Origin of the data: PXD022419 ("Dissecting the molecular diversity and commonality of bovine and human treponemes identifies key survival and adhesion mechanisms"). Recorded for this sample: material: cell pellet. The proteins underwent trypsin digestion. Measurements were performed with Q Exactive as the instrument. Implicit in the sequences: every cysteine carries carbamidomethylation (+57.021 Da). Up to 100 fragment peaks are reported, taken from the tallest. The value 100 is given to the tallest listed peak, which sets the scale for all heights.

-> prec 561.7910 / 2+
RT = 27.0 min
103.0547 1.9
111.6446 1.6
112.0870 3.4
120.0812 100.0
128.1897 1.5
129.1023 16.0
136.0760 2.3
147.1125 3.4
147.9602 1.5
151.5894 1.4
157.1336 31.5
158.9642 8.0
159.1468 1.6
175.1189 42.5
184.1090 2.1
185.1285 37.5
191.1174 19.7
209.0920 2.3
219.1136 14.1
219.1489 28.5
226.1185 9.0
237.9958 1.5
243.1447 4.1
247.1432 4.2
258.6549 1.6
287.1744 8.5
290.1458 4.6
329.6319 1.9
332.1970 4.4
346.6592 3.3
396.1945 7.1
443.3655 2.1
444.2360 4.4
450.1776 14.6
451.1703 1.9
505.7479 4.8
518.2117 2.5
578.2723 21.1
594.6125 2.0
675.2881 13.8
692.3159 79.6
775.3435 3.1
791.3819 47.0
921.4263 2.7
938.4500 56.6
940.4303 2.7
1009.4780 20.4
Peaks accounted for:
- 175.1189: y1
- 290.1458: y2
- 450.1776: y3
- 578.2723: y4
- 692.3159: y5
- 346.6592: y5^2
- 791.3819: y6
- 396.1945: y6^2
- 938.4500: y7
- 185.1285: b2
- 332.1970: b3
- 675.2881: y5-NH3
- 921.4263: y7-NH3
- 157.1336: a2
- 191.1174: int AF-CO
- 219.1136: int AF
- 219.1489: int FV-CO
- 243.1447: int NK
- 247.1432: int FV
- 112.0870: imm(R-NH3)
- 120.0812: imm(F)
First choice: IAFVNKCDR, probability 0.99
Modified residues: only the fixed ones
Backbone bonds with an ion: 7 of 8
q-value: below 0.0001
Precursor neutral mass: 1121.567 Da
Order taken from the database: I1-A2